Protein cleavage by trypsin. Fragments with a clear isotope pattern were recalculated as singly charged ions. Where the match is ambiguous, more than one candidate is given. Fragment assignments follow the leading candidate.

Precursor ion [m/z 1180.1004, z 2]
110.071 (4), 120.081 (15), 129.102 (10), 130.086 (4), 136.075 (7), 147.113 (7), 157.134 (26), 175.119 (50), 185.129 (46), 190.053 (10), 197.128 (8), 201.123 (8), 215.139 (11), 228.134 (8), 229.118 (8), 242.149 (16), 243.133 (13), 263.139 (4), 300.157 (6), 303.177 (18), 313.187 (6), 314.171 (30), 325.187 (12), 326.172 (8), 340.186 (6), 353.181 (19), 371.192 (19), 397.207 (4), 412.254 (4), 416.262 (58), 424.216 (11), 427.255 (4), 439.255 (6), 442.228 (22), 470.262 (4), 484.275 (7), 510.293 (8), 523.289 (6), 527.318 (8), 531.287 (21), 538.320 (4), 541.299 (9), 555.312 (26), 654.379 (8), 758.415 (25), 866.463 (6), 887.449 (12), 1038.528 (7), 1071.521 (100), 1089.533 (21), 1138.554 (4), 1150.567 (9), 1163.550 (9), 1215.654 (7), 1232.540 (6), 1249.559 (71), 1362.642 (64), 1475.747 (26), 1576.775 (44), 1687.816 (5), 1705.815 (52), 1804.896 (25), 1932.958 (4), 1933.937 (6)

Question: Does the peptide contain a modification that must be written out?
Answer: Yes, as follows: carbamidomethylation on C12 and oxidation on W13.

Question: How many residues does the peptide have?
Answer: It has 20 residues.

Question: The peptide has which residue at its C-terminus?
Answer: R (arginine).

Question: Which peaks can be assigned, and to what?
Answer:
  175.119 y1+
  303.177 y2+
  416.262 y3+
  531.287 y4+
  758.415 y6+
  887.449 y7+
  1089.533 y8+
  1249.559 y9+
  1362.642 y10+
  1475.747 y11+
  1576.775 y12+
  1705.815 y13+
  1804.896 y14+
  1932.958 y16+
  185.129 b2+
  314.171 b3+
  427.255 b4+
  484.275 b5+
  555.312 b6+
  654.379 b7+
  1071.521 y8-H2O+
  1232.540 y9-NH3+
  1687.816 y13-H2O+
  866.463 b9-H2O+
  157.134 a2+
  527.318 a6+
  197.128 int. TL-H2O
  201.123 int. VE-CO
  215.139 int. TL
  228.134 int. NL
  229.118 int. VE
  242.149 int. IQ
  243.133 int. LE
  300.157 int. ELG
  371.192 int. ELGA
  470.262 int. LDIQ

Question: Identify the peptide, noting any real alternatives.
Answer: ALELGAVETLIC(cam)W(ox)ENLDIQR (prob. 90%)